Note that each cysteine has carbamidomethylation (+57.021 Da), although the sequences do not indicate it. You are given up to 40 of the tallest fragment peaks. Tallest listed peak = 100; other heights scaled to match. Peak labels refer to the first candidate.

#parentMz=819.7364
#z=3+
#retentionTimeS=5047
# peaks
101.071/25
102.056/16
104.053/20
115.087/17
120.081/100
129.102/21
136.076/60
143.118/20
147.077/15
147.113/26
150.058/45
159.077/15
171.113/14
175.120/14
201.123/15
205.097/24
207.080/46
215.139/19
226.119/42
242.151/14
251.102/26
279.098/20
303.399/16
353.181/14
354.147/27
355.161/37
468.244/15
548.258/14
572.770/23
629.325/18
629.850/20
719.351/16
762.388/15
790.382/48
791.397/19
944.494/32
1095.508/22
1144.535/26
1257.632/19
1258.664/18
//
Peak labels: [(150.058, "y1+"), (207.080, "y2+"), (354.147, "y3+"), (719.351, "b6+"), (790.382, "b7+"), (1144.535, "b10+"), (572.770, "b10++"), (1257.632, "b11+"), (629.325, "b11++"), (762.388, "a7+"), (143.118, "internal GI-CO"), (171.113, "internal GI"), (205.097, "internal FG"), (226.119, "internal PQ"), (242.151, "internal IQ"), (251.102, "internal SY"), (355.161, "internal PQE"), (468.244, "internal PQEI"), (101.071, "immonium Q"), (102.056, "immonium E"), (104.053, "immonium M"), (120.081, "immonium F"), (136.076, "immonium Y")]
Matches:
* RPSYTNAPQEIYIQQGSGIFGM - 90%
Modifications: none
Chemical formula: C109H165N29O34S
Calculated mass: 2456.1794 Da
Intensity explained: 69%
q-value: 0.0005
Observed mass: 2456.187 Da
Residues whose order the peaks leave open: R1-N6, P8-E10, Y12-I19

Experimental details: The proteins had been digested by trypsin. The technique used to fragment the peptides was HCD.